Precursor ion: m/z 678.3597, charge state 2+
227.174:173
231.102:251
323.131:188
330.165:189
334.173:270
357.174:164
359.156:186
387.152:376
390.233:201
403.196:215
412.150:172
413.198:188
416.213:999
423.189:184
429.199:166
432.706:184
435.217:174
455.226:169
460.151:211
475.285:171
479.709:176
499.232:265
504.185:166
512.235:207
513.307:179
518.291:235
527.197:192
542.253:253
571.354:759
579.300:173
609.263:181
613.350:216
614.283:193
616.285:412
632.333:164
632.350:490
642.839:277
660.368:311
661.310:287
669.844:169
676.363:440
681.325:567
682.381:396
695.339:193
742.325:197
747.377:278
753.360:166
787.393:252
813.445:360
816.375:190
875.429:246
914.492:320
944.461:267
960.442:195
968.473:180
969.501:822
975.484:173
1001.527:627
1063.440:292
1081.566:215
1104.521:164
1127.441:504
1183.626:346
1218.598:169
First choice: ATTIDELHSLQK 50%; or anything else 50%
Fragment annotation: y4 475.29, y8 969.50, y10 1183.63, y11^2 642.84, b9 968.47, b10 1081.57, prec-17^2 669.84

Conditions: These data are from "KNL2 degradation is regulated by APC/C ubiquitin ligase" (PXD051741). Species: Arabidopsis thaliana. Experimental condition: extract: IgG bead affinity purification, in-gel tryptic digest. Proteolytic enzyme: trypsin. Data were collected on maXis.